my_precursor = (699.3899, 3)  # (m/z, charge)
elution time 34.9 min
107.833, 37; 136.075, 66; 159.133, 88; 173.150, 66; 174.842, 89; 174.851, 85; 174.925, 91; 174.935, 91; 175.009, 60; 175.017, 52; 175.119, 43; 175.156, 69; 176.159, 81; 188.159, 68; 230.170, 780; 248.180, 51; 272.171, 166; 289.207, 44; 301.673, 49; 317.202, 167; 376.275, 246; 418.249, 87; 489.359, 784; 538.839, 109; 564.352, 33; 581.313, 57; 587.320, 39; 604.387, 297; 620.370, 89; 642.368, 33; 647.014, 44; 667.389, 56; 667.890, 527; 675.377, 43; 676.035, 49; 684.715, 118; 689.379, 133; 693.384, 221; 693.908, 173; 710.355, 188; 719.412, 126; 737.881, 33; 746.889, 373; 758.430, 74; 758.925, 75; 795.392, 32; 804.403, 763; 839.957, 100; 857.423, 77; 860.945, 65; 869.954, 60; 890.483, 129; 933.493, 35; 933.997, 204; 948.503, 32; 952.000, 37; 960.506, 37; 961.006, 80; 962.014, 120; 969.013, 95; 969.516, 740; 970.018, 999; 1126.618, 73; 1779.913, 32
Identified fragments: y(1) +K[+229.1629] 376.275; y(2) +L 489.359; y(3) +D 604.387; y(4) +D 719.412; y(5) 2+ +K[+229.1629] 538.839; y(6) 2+ +Y 620.370; y(7) 2+ +F 693.908; y(8) 2+ +E 758.430; y(9) 2+ +Y 839.957; y(10) 2+ +T 890.483; b(1) +[+229.1629]-S 317.202; b(2) +T 418.249; b(3) +Y 581.313; b(4) +E 710.355; b(5) +F 857.423; b(7) 2+ +YK[+229.1629] 689.379; b(8) 2+ +D 746.889; b(9) 2+ +D 804.403; b(10) 2+ +L 860.945; b(8)-H2O 2+ 737.881; b(9)-H2O 2+ 795.392; a(1) 289.207; prec-H2O 3+ 693.384; Imm-Y 136.075; whole tag 230.170; y(8) 2+ iso1 758.925
Suggested sequence: [+229.1629]-STYEFYK[+229.1629]DDLK[+229.1629]
Conf.: almost certain, 99%
PTMs: a TMT 6/10/11-plex tag on the N-terminus, a TMT 6/10/11-plex tag on K7 and a TMT 6/10/11-plex tag on K11
Formula: C89[13C]12H153N16[15N]3O28
Calculated mass: 2095.1446 Da
Precursor mass error: +1.6 ppm

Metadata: Sampled organism(s): Oceanidesulfovibrio marinus. Sample details: run type: fraction series; strain: CS1; material: cells. Protease: trypsin. Run on Q Exactive Plus, fragmented with HCD.